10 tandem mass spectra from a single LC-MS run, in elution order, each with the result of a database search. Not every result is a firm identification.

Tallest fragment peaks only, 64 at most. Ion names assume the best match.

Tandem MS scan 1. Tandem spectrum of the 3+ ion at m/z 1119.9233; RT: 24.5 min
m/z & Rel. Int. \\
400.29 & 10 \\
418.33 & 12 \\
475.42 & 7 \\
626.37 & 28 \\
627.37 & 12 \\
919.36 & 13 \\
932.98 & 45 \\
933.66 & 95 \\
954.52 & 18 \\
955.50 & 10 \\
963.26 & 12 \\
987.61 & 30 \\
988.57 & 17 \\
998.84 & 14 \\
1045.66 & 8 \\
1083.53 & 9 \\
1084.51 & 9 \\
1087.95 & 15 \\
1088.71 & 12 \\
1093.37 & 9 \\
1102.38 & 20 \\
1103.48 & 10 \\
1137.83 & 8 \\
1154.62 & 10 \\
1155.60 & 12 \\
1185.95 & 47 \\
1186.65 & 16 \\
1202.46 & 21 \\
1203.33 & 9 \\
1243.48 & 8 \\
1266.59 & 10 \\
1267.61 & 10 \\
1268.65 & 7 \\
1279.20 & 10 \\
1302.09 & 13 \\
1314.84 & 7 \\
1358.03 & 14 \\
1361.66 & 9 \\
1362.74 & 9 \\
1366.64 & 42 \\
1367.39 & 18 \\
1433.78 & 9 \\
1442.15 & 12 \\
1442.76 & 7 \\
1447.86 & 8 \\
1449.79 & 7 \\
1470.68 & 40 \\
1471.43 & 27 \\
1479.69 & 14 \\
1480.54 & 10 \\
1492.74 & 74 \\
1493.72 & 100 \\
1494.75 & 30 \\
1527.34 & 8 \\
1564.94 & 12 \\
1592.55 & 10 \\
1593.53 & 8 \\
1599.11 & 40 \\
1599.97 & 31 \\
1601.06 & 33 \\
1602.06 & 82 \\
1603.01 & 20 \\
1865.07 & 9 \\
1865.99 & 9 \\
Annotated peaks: -
Match: unidentified
Neutral mass: 3356.748 Da

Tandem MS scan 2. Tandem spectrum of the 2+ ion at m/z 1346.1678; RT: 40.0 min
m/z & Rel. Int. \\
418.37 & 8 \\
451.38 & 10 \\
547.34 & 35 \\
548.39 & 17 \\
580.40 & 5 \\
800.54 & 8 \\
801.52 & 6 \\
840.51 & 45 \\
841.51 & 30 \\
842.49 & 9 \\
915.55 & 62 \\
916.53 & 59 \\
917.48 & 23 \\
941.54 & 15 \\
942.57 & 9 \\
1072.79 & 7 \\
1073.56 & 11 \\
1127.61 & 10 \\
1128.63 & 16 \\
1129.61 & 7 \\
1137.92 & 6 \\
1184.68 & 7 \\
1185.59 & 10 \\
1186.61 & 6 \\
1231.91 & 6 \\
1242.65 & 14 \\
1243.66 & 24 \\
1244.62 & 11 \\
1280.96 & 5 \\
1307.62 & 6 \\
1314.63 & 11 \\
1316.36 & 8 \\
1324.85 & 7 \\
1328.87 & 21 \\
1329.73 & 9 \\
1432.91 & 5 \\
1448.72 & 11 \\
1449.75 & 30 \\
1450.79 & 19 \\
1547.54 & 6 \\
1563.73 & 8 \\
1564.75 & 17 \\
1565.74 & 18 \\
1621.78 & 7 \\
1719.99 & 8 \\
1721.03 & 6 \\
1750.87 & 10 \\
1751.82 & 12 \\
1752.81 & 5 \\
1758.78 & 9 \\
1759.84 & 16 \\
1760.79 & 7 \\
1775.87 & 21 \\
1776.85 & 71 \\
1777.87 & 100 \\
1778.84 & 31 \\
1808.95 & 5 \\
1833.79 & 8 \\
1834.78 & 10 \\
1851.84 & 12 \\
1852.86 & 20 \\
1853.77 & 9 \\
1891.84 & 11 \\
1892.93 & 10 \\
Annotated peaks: 451.38 = y1, 580.40 = y2, 840.51 = y4, 941.54 = y5, 1185.59 = y7, 1449.75 = y9, 1564.75 = y10, 1776.85 = y12, 1891.84 = y13, 418.37 = b1, 547.34 = b2, 800.54 = b5, 915.55 = b6, 1127.61 = b8, 1242.65 = b9, 1621.78 = b12, 1750.87 = b13, 1851.84 = b14, 1758.78 = y12-H2O, 1759.84 = y12-NH3, 1128.63 = y17-H2O(2+), 1833.79 = b14-H2O, 1834.78 = b14-NH3, 548.39 = b2 isotope, 841.51 = y4 isotope, 942.57 = y5 isotope, 1186.61 = y7 isotope, 1450.79 = y9 isotope, 1565.74 = y10 isotope, 1751.82 = b13 isotope, 1760.79 = y12-NH3 isotope, 1892.93 = y13 isotope
Match: [TMTpro]-IEPGVDPDDTYN[Deamidated]ETPYEK[TMTpro] (good, 90%)
Theoretical neutral mass: 2690.3096 Da
Error: +4.2 ppm
Share of listed intensity explained: 54%
Protein match: Aminopeptidase B (RNPEP, Q9H4A4)
Species: Homo sapiens
Neutral mass: 2690.321 Da
Order not fixed by the main ion series: P3-V5, P7-D8, T10-Y11, P15-Y16

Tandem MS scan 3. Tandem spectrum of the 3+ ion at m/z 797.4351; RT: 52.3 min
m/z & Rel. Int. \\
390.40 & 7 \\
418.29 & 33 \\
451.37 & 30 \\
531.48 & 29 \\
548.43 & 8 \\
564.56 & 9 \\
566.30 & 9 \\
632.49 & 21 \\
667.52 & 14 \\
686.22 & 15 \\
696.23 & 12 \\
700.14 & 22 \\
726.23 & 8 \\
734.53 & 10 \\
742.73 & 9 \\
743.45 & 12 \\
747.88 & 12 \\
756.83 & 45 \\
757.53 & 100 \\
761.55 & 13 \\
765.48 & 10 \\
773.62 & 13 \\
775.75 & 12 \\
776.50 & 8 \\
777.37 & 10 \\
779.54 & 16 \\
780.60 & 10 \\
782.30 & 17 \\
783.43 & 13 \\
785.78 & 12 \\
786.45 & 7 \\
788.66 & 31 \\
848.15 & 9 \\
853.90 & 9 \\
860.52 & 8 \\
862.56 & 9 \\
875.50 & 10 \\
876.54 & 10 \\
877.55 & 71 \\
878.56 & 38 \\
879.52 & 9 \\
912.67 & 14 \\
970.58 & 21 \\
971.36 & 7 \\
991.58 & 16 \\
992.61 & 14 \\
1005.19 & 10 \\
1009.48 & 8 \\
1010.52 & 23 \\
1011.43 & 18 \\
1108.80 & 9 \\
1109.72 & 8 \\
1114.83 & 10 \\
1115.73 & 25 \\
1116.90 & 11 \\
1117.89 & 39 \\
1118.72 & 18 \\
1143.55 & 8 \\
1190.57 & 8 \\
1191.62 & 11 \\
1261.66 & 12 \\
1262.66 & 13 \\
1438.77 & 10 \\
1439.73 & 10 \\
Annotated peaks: 451.37 = y1, 566.30 = y2, 667.52 = y3, 877.55 = y5, 991.58 = y6, 418.29 = b1, 776.50 = b4, 875.50 = b5, 1190.57 = b7, 1261.66 = b8, 700.14 = b9(2+), 756.83 = b10(2+), 912.67 = b13(2+), 548.43 = y2-H2O, 860.52 = y5-NH3, 747.88 = b10-H2O(2+), 390.40 = a1, 878.56 = y5 isotope
Match: [TMTpro]-LETQVWEAHNPLTDK[TMTpro] as its M+1 isotope (fair, 65%) / [TMTpro]-LETQ[Deamidated]VWEAHNPLTDK[TMTpro] (speculative, 10%) / [TMTpro]-LETQVWEAHN[Deamidated]PLTDK[TMTpro] (speculative, 10%)
Protein match: Metastasis-associated protein MTA1 (MTA1, Q13330)
Species: Homo sapiens
Neutral mass: 2389.283 Da (M+1 peak)

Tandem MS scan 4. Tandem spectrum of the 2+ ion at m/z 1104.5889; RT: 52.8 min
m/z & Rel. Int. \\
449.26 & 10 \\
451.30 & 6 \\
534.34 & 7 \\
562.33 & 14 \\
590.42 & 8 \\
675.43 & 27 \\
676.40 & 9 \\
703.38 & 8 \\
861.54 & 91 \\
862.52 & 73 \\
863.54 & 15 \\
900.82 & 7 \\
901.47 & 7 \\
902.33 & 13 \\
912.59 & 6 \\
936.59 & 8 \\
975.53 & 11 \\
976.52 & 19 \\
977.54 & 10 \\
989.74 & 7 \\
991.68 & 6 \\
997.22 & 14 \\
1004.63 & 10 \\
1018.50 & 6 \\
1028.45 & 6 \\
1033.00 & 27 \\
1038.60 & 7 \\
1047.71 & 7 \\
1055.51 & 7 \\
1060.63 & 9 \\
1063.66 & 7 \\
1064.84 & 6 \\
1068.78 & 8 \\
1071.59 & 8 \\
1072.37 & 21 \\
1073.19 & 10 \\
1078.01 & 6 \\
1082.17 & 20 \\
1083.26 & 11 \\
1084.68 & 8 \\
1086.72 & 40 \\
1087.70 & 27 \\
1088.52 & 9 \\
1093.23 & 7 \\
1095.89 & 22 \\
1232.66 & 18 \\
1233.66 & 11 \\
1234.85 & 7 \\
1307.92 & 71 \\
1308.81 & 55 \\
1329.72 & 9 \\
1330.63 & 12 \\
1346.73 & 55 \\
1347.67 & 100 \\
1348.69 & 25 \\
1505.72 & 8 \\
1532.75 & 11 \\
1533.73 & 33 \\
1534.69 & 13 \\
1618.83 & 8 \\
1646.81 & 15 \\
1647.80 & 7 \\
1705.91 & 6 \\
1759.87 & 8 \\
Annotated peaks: 590.42 = y5, 703.38 = y6, 976.52 = y9, 1233.66 = y11, 1347.67 = y12, 1533.73 = y13, 1646.81 = y14, 1759.87 = y15, 449.26 = b2, 562.33 = b3, 675.43 = b4, 975.53 = b6, 1232.66 = b8, 1505.72 = b11, 1618.83 = b12, 1705.91 = b13, 1086.72 = b7-NH3, 1329.72 = b9-H2O, 534.34 = a3, 861.54 = b5 or y8, 1330.63 = b9-NH3 or y12-NH3, 1095.89 = precursor-H2O(2+), 676.40 = b4 isotope, 977.54 = y9 isotope, 1087.70 = b7-NH3 isotope, 1234.85 = y11 isotope, 1348.69 = y12 isotope, 1534.69 = y13 isotope, 1647.80 = y14 isotope
Match: [TMTpro]-GSLLWNQQ[Deamidated]DGTLSLSQR (speculative, 30%) / [TMTpro]-GSLLWNQ[Deamidated]QDGTLSLSQR (speculative, 5%)
The doubt is over which residue is modified.
Neutral mass: 2207.163 Da

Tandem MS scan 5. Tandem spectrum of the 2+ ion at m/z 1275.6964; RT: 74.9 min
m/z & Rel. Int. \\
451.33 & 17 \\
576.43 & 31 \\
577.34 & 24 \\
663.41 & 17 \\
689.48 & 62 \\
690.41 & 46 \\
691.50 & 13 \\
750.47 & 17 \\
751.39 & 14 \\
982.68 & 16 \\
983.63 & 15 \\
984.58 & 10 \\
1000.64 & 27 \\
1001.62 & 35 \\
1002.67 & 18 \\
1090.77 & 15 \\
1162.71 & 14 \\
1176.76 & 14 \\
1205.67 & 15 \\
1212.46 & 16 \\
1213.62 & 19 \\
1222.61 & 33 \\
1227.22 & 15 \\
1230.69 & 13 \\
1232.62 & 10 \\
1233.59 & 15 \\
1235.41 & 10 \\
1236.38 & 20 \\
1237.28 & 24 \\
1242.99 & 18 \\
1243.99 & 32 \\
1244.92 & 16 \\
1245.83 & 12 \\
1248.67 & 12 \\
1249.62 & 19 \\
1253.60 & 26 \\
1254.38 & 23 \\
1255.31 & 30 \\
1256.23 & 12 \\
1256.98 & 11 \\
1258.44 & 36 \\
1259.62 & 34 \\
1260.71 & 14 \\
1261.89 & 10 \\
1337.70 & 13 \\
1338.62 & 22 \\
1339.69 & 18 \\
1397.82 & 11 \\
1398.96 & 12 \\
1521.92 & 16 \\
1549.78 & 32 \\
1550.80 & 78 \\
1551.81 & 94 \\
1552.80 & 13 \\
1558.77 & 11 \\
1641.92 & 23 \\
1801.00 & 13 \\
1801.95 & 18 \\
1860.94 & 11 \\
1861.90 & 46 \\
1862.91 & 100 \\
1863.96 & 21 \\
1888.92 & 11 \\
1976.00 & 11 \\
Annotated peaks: 451.33 = y1, 663.41 = y3, 750.47 = y4, 1337.70 = y9, 1549.78 = y11, 1860.94 = y14, 576.43 = b3, 689.48 = b4, 1000.64 = b7, 982.68 = b7-H2O
Match: [TMTpro]-SALLPTIPDTEDEISPDK[TMTpro] as its M+1 isotope (good, 90%)
Theoretical neutral mass: 2548.3769 Da
Share of listed intensity explained: 16%
Protein match: Protein cereblon (CRBN, Q96SW2)
Species: Homo sapiens
Neutral mass: 2549.378 Da (M+1 peak)
Order not fixed by the main ion series: S1-L3, P5-I7, P8-D9, T10-I14, P16-D17

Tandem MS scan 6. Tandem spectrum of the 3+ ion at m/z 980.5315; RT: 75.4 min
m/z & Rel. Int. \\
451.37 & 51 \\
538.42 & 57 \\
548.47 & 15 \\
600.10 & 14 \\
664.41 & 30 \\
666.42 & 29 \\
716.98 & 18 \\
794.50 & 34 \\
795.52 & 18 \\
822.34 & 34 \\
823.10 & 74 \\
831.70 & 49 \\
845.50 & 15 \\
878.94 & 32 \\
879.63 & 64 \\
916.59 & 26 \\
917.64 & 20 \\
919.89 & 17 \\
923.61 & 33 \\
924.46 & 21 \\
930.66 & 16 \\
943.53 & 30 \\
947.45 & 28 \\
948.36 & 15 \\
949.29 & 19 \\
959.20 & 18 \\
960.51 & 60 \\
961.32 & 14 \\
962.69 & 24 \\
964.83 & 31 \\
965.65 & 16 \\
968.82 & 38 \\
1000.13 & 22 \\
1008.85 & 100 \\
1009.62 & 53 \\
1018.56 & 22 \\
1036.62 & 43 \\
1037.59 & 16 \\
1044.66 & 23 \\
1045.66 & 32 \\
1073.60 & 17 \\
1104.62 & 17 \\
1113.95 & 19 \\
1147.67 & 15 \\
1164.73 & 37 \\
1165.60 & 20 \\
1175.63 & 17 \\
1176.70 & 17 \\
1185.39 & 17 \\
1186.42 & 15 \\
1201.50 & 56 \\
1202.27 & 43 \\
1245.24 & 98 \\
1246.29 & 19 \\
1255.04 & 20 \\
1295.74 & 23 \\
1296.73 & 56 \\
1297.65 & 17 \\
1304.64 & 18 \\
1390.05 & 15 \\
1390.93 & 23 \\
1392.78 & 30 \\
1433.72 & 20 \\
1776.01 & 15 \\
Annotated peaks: 451.37 = y1, 538.42 = y2, 666.42 = y3, 794.50 = y4, 923.61 = y5, 1036.62 = y6, 1164.73 = y7, 1104.62 = y16(2+), 845.50 = b5, 916.59 = b6, 1044.66 = b7, 1175.63 = b8, 1304.64 = b9, 1433.72 = b10, 1776.01 = b13, 1008.85 = b15(2+), 1073.60 = b16(2+), 1201.50 = b18(2+), 1245.24 = b19(2+), 1018.56 = y6-H2O, 823.10 = b12-H2O(2+), 879.63 = b13-H2O(2+), 943.53 = b14-H2O(2+), 1000.13 = b15-H2O(2+), 1147.67 = y7-NH3 or a8, 795.52 = y4 isotope, 924.46 = y5 isotope, 1037.59 = y6 isotope, 1165.60 = y7 isotope
Match: [TMTpro]-EALNLAQMQ[Deamidated]EQTLQLEQQSK[TMTpro] (tentative, 60%) / [TMTpro]-EALNLAQ[Deamidated]MQEQTLQLEQQSK[TMTpro] (speculative, 25%) / [TMTpro]-EALNLAQMQEQ[Deamidated]TLQLEQQSK[TMTpro] (speculative, 5%)
The doubt is over which residue is modified.
Protein match: ATPase family AAA domain-containing protein 3B (ATAD3B, Q5T9A4)
Species: Homo sapiens
Neutral mass: 2938.573 Da

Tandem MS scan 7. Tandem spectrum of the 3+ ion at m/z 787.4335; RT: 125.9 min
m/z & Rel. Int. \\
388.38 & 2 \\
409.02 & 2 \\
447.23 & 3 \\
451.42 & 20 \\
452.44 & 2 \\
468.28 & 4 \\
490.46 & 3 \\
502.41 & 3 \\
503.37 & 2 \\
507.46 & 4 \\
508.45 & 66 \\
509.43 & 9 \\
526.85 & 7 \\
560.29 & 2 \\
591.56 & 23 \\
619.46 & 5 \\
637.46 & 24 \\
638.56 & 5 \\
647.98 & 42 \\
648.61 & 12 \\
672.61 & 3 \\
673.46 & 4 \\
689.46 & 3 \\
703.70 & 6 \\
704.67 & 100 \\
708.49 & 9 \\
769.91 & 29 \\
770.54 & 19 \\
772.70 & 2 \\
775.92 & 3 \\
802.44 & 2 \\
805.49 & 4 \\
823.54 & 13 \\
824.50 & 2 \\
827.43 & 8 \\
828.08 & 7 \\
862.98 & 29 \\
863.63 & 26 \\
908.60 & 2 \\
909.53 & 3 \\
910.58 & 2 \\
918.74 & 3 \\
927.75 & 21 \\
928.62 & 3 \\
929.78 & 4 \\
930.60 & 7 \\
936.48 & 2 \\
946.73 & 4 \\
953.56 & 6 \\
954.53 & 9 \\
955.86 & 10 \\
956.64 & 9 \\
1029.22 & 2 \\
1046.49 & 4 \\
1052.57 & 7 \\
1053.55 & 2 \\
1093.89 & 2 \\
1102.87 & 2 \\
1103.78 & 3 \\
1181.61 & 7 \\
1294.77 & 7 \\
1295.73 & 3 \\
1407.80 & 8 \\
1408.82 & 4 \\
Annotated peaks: -
Match: none found
Neutral mass: 2359.279 Da

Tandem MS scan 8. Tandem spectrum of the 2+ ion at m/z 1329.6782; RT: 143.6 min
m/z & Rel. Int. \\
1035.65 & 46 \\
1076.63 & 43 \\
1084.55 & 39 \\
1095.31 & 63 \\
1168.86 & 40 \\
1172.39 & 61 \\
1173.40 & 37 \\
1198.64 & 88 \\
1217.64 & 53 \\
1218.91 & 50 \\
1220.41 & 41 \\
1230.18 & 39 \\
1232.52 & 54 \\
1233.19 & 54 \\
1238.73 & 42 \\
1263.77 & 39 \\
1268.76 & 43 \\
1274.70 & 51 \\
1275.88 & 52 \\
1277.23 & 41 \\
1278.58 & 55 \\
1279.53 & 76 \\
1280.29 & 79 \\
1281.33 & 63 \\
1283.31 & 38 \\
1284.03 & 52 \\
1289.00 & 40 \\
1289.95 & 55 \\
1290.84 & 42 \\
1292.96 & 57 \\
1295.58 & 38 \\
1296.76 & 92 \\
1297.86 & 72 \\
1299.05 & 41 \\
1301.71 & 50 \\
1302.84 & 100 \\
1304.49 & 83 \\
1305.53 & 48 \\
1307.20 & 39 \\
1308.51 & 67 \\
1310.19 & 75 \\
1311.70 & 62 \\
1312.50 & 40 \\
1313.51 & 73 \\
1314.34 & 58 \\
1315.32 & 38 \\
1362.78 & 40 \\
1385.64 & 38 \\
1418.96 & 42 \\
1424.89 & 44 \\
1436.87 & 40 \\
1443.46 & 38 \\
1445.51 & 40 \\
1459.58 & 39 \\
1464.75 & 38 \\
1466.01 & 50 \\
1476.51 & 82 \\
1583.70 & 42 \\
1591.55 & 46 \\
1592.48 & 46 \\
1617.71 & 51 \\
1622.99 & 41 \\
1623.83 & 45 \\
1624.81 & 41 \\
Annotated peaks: 1362.78 = y13, 1622.99 = y15, 1035.65 = b6, 1295.58 = b8, 1623.83 = y15 isotope
Match: [TMTpro]-NPYLQDFLSAEGVLSSDGVWR as its M+1 isotope (tentative, 40%)
Neutral mass: 2657.342 Da (M+1 peak)

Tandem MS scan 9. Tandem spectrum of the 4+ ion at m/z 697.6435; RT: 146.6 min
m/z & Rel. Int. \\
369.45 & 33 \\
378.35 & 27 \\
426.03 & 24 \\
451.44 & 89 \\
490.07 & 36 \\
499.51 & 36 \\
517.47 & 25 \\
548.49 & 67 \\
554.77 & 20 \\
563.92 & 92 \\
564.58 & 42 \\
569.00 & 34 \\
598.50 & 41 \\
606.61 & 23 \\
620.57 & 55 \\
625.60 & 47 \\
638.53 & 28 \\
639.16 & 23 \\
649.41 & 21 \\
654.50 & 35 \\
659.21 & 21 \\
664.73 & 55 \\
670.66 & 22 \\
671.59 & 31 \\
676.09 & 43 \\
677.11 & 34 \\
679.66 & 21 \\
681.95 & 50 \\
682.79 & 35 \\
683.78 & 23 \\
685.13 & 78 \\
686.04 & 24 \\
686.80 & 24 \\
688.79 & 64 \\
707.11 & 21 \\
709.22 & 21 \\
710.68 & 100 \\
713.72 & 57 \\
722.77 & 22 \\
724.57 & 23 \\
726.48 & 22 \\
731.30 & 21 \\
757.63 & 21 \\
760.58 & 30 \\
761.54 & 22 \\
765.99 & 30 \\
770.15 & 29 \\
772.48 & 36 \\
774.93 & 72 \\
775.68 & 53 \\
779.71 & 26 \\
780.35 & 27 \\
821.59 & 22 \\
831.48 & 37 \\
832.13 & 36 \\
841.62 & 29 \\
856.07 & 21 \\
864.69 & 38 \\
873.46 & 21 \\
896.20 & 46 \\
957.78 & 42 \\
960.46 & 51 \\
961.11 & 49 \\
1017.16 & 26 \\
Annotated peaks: 451.44 = y1, 598.50 = y2, 726.48 = y3, 841.62 = y4, 681.95 = y9(2+), 710.68 = y10(2+), 774.93 = y11(2+), 831.48 = y12(2+), 896.20 = y13(2+), 960.46 = y14(2+), 1017.16 = y15(2+), 517.47 = b2, 654.50 = b3, 378.35 = b4(2+), 563.92 = b7(2+), 620.57 = b8(2+), 685.13 = b9(2+), 713.72 = b10(2+), 770.15 = b11(2+)
Match: [TMTpro]-IVHTIEEIEGLISAHDQFK[TMTpro] (firm, 99%)
Theoretical neutral mass: 2786.5464 Da
Error: -0.5 ppm
Share of listed intensity explained: 40%
Protein match: Alpha-actinin-4 (ACTN4, O43707)
Species: Homo sapiens
Neutral mass: 2786.545 Da
Specificity: one end was not made by the enzyme
Order not fixed by the main ion series: I1-V2, I12-H15

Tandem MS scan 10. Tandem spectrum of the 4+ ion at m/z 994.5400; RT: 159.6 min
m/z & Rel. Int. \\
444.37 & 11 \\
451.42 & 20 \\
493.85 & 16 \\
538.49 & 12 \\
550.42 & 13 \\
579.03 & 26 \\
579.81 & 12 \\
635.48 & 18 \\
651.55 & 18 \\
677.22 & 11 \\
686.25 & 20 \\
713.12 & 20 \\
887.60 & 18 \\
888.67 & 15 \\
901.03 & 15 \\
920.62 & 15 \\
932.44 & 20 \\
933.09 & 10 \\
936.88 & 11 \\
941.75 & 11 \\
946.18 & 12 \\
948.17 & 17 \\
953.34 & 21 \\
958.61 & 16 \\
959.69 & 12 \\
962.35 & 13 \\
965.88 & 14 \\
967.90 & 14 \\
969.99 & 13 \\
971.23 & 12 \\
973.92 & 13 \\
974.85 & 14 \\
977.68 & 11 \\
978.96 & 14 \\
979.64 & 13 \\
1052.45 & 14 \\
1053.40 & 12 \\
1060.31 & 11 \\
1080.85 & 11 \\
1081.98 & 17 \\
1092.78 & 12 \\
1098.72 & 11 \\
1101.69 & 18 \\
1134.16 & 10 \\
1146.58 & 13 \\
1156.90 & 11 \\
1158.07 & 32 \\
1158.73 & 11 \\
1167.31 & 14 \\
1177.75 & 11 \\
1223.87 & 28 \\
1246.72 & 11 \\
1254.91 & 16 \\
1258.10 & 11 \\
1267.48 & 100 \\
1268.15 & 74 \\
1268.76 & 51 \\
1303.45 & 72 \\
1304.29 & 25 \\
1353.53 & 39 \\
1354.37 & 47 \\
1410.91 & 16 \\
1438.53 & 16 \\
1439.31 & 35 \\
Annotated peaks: 538.49 = y9(2+), 1267.48 = y23(2+), 1353.53 = y25(2+), 1438.53 = y27(2+), 887.60 = b6, 1156.90 = b9
Match: [TMTpro]-QLGNLGVLGITAPVQYGGSGLGYLEHVLVMEEISR as its M+1 isotope (speculative, 30%)
Neutral mass: 3974.131 Da (M+1 peak)

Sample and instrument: Sample: Homo sapiens. HEK293T cells were subjected to Torin1 treatment or withdrawal of single amino acids, and newly synthesized proteins were labelled with azidohomoalanine, enriched on streptavidin and quantified by TMTpro 16plex. Trypsin digestion with RapiGest, TMTpro 16plex labelling, C18 SPE, Accucore150 column 180 min gradient, Orbitrap Fusion Lumos, MS3 TMT with real-time search. Experimental condition: strain: HEK293T; material: cultured cells; extract: AHA-labelled newly synthesized proteins, streptavidin enrichment. Enzyme used for proteolysis: trypsin. Spectra were recorded on Orbitrap Fusion Lumos using CID fragmentation. Fragment tolerance: 0.5 m/z.